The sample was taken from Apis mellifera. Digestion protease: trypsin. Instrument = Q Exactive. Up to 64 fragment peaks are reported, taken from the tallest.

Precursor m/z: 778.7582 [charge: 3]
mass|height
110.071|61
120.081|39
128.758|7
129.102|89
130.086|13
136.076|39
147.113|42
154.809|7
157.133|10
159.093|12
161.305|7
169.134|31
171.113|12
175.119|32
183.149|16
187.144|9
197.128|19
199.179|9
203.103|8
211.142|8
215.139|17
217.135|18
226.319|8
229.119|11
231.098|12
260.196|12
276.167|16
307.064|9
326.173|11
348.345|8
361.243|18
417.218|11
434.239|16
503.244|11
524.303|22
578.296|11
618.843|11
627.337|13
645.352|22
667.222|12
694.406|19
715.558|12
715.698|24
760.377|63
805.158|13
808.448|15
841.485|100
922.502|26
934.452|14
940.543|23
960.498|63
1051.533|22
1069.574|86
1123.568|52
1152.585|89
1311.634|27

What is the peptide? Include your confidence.
KVGSSVSPVVELTENNGLYTLK (0.99)

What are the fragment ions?
y1-H2O 129.102, y1-NH3 130.086, Y immonium 136.076, y1 147.113, internal PV-CO 169.134, internal GL 171.113, internal LT-CO 187.144, internal PV 197.128, internal TE-CO 203.103, b2-NH3 211.142, internal LT 215.139, internal VE 229.119, internal TE 231.098, y2 260.196, y3 361.243, y4 524.303, b7-H2O 627.337, b7 645.352, y6 694.406, y7 808.448, b9 841.485, y8 922.502, b10 940.543, y9 1051.533, b11 1069.574, y10 1152.585

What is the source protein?
Fatty acid-binding protein, muscle (408689, A0A7M7H193), residues 33 to 54; the same sequence is also encoded elsewhere (other genes: 1).